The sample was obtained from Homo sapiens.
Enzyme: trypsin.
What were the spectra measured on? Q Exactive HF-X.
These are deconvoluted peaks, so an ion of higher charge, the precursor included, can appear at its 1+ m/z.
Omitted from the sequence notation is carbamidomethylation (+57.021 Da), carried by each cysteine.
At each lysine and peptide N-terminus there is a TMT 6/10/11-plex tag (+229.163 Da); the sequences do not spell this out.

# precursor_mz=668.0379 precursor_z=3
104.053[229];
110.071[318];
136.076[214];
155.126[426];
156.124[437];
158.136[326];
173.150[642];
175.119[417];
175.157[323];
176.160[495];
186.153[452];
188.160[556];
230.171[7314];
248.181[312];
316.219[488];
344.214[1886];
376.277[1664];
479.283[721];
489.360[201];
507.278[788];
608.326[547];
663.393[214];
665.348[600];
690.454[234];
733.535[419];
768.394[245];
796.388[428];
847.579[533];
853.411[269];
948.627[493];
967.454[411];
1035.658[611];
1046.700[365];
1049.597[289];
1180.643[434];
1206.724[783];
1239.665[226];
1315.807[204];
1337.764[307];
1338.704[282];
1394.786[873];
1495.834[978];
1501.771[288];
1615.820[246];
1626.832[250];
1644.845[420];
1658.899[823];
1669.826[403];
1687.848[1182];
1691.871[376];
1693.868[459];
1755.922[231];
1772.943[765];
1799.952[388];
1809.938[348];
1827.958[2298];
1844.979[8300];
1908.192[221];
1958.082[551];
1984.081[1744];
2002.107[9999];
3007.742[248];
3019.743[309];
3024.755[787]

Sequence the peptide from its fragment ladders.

For the precursor at m/z 668.0379 in charge state 3+, the neutral mass is 2001.092 Da.

y ions: C-terminus first, starting mass water plus a proton (19.018):
y1 376.277: +357.259 = K(+229.16)
y2 733.535: +357.258 = K(+229.16)
y3 847.579: +114.044 = N
y4 948.627: +101.048 = T
y5 1035.658: +87.031 = S
y7 1206.724: +171.066 = a gap that may be G + N (this step gives no order)
y8 1337.764: +131.040 = M
y9 1394.786: +57.022 = G
y10 1495.834: +101.048 = T
y11 1658.899: +163.065 = Y
Subtracting the last y ion from MH+: 343.20 = N with the terminal +229.16

The b ladder begins at 1.007 (a proton) and is read from the N-terminus:
b1 344.214: +343.207 = N with the terminal +229.16
b2 507.278: +163.064 = Y
b3 608.326: +101.048 = T
b4 665.348: +57.022 = G
b5 796.388: +131.040 = M
b6 853.411: +57.023 = G
b7 967.454: +114.043 = N
b(n) 1626.832: +659.378 = residues left unassigned
The whole peptide (MH+ - H2O) lies 357.26 above the last b ion, matching K(+229.16)

Peptide match NYTGMGNSTNKK; calc. mass 2001.092 Da.

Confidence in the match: 99%
Fragment ions:
ion	m/z
y1	376.277
y2	733.535
y3	847.579
y4	948.627
y5	1035.658
y7	1206.724
y8	1337.764
y9	1394.786
y10	1495.834
y11	1658.899
b1	344.214
b2	507.278
b3	608.326
b4	665.348
b5	796.388
b6	853.411
b7	967.454
b11	1626.832
a1	316.219
a2	479.283
a5	768.394
precursor	2002.107
immonium M	104.053
immonium Y	136.076
intact tag	230.171